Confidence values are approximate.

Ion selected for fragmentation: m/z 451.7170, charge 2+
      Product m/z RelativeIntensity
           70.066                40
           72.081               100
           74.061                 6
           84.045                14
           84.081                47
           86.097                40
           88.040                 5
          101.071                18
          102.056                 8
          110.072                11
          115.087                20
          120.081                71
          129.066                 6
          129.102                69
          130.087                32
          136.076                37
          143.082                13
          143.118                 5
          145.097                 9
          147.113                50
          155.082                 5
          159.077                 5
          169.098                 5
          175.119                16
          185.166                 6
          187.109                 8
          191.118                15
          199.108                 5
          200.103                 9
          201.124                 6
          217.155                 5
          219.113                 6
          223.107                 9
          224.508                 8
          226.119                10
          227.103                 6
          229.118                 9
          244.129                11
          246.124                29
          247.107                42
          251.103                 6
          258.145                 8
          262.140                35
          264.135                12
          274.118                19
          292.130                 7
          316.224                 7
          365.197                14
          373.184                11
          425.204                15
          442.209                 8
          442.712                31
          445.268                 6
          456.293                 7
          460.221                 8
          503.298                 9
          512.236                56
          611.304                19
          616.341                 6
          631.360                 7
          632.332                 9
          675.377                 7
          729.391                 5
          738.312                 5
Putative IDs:
1. QYVSYDK: high
Formula: C41H59N9O14
Calculated monoisotopic mass: 901.4181 Da
Precursor mass error: +1.4 ppm
Cleavages seen: 5 of 6
Source protein: Immune inhibitor A (OGH68_13245, A0ABY6I6I0)
Location: 644-650
Assigned peaks:
72.081,imm(V)
84.045,imm(Q-NH3)
84.081,imm(K-NH3)
88.040,imm(D)
101.071,a1
129.102,y1-H2O
130.087,y1-NH3
136.076,imm(Y)
147.113,y1
169.098,internal-VS-H2O
187.109,internal-VS
223.107,internal-SY-CO
244.129,y2-H2O
251.103,internal-SY
262.140,y2
264.135,a2
274.118,b2-H2O
292.130,b2
373.184,b3-H2O
425.204,y3
442.712,prec-H2O^2+
460.221,b4-H2O
512.236,y4
611.304,y5
738.312,b6-H2O

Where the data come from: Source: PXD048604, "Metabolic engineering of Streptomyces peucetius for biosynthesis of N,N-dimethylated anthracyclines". The sample originates from Streptomyces peucetius subsp. caesius. Digestion was done with trypsin. MS2 spectra: HCD, acquired on Q Exactive HF.